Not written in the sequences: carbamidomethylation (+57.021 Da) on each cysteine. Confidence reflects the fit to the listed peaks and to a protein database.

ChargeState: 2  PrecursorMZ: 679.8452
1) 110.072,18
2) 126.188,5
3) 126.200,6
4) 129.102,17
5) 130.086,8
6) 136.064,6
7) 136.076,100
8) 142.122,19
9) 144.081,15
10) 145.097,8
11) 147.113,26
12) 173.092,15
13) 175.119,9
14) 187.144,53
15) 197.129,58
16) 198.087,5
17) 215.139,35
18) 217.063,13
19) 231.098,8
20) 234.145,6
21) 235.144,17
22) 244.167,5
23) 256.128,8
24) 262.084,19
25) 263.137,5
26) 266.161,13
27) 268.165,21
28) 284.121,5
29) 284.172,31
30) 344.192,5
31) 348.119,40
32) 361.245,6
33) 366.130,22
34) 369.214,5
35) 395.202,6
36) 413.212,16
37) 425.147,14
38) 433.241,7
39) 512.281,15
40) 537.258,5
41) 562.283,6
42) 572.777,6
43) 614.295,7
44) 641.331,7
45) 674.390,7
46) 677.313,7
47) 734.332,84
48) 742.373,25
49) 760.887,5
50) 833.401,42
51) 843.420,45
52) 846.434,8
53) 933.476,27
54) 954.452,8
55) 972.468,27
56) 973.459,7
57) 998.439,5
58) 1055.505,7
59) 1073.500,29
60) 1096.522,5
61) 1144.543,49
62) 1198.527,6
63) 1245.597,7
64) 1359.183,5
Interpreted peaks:
ion	m/z
y1	147.113
y2	284.172
y3	413.212
y4	512.281
y5	641.331
y6	742.373
y7	843.420
y8	972.468
y9	1073.500
y9++	537.258
y10	1144.543
y10++	572.777
y11	1245.597
b2	215.139
y1-H2O	129.102
y1-NH3	130.086
y2-H2O	266.161
y3-H2O	395.202
y8-H2O	954.452
y9-H2O	1055.505
y11-H2O++	614.295
b2-H2O	197.129
b3-H2O	268.165
b4-H2O	369.214
a2	187.144
internal-TA-CO	145.097
internal-TA	173.092
internal-TE	231.098
imm. H	110.072
Sequence: ITATETTEVEHK
Probability: 0.99
Calculated monoisotopic mass: 1357.6725 Da
Matched intensity: 51%
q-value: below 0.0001
Observed mass: 1357.676 Da
Stretches of unproven order: none

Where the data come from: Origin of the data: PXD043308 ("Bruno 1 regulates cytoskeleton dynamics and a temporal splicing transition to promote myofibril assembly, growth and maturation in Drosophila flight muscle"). In terms of species, the sample is from Drosophila melanogaster. Sample details: material: flight muscle. The digestion used trypsin. The peptide ions were fragmented by HCD; the mass spectrometer was Q Exactive HF.